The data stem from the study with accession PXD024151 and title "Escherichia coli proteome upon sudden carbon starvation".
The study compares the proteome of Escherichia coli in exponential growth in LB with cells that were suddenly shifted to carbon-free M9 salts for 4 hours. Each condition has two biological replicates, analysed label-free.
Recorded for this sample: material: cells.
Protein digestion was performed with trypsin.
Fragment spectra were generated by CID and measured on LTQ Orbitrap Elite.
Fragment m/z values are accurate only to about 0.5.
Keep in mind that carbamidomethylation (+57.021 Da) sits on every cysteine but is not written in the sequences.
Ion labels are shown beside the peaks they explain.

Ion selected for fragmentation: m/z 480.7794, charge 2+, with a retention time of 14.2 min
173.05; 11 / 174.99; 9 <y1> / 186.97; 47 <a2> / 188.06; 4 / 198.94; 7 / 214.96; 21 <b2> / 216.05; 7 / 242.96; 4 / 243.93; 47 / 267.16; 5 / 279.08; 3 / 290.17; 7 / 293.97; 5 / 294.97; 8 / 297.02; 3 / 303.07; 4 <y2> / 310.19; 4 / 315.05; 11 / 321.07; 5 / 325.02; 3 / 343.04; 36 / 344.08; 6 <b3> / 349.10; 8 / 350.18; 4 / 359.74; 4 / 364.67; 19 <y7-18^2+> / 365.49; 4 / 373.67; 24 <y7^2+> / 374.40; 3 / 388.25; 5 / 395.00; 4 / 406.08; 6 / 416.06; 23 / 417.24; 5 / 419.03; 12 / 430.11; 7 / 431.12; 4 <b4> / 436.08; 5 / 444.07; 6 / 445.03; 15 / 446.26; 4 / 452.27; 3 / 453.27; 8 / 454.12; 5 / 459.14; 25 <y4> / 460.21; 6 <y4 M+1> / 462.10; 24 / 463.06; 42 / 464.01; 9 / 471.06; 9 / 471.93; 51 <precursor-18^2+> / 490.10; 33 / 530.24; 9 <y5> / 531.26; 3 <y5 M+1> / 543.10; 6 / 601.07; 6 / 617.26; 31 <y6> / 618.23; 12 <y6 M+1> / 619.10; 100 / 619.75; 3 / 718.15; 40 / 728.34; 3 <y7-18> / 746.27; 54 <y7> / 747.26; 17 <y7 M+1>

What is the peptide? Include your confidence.
TLESAGVKR - 99%

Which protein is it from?
Pyruvate dehydrogenase [ubiquinone] (poxB, P07003), residues 12 to 20.

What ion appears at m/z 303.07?
The peak at m/z 303.07 is y2: the last 2 residues (KR), charge 1+.

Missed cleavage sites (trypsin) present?
No cut occurred after K8, so the count is 1.